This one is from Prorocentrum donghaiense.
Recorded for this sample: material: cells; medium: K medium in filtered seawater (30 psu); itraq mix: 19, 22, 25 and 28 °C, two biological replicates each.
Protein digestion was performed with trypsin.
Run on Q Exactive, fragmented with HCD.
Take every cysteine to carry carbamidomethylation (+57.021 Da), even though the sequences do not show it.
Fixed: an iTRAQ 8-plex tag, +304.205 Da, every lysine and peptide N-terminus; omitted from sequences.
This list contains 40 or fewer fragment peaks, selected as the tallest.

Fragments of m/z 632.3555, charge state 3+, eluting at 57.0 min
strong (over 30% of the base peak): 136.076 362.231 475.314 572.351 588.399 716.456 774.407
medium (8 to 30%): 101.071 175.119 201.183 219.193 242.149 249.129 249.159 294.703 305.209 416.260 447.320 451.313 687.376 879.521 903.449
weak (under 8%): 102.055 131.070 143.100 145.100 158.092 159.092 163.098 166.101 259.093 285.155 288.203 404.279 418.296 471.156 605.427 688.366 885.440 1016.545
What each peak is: y1 (175.119), y2 (288.203), y3 (416.260), y5 (572.351), y6 (687.376), y7 (774.407), y8 (903.449), y9 (1016.545), b1 (362.231), b2 (475.314), b3 (588.399), b4 (716.456), b5 (879.521), y1-NH3 (158.092), y8-H2O (885.440), a2 (447.320), int. LQ (242.149), int. GVQ (285.155), Q immonium (101.071), E immonium (102.055), Y immonium (136.076), tag ion (305.209)
Suggested sequence: GILQYLESN[+0.9840]GVQIR [99%]
Modifications: deamidation on N9
Molecular formula: C77[13C]7H139N22[15N]O26
Monoisotopic mass: 1894.0467 Da
Intensity explained: 80%
Bond coverage: 12 of 13
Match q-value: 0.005
Measured neutral mass: 1894.045 Da
Order not shown by the fragments: G10-V11